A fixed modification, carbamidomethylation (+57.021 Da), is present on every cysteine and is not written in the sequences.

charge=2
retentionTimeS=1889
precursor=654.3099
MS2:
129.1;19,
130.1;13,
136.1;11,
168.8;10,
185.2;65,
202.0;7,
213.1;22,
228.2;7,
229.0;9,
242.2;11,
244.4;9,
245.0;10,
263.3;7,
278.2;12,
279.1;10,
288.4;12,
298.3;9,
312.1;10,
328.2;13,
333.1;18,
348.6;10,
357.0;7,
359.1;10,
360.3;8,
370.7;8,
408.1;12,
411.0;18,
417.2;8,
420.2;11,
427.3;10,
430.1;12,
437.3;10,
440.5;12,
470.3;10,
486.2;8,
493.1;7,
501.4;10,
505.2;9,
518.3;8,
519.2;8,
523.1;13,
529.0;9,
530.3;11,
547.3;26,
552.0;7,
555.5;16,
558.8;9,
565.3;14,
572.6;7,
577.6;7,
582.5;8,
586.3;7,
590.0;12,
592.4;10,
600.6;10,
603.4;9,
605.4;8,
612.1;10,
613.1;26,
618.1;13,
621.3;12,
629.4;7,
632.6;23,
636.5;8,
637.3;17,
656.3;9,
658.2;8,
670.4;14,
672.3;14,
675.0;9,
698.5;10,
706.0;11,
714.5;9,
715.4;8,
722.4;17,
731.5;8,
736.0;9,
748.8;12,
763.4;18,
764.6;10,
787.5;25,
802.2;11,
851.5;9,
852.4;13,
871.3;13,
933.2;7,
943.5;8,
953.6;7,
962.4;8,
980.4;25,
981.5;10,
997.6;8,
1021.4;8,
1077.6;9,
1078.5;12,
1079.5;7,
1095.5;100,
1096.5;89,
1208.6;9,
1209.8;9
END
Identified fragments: 333.1 (y2+), 420.2 (y3+), 621.3 (y5+), 722.4 (y6+), 851.5 (y7+), 980.4 (y8+), 1095.5 (y9+), 1208.6 (y10+), 213.1 (b2+), 328.2 (b3+), 586.3 (b5+), 129.1 (y1-H2O+), 417.2 (y7-H2O++), 962.4 (y8-H2O+), 1078.5 (y9-NH3+), 871.3 (b8-NH3+), 185.2 (a2+), 981.5 (y8+ M+1), 1079.5 (y9-NH3+ M+1)
Interpretation: VIDEETSNSWK
Assignment confidence: secure
Close rivals: none found
Elemental formula: C56H86N14O22
Calculated monoisotopic mass: 1306.6041 Da
Precursor error: +0.9 ppm
Intensity explained: 29%
Backbone bonds with an ion: 8 of 10
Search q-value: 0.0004
Observed mass: 1306.605 Da
Residues the ladder does not order: S7-N8, W10-K11

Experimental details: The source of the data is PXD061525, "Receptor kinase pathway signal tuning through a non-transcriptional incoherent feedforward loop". The analysed material came from Arabidopsis thaliana. The protease here was trypsin. Tandem mass spectra were obtained on Orbitrap Fusion. Fragment m/z values are accurate only to about 0.5.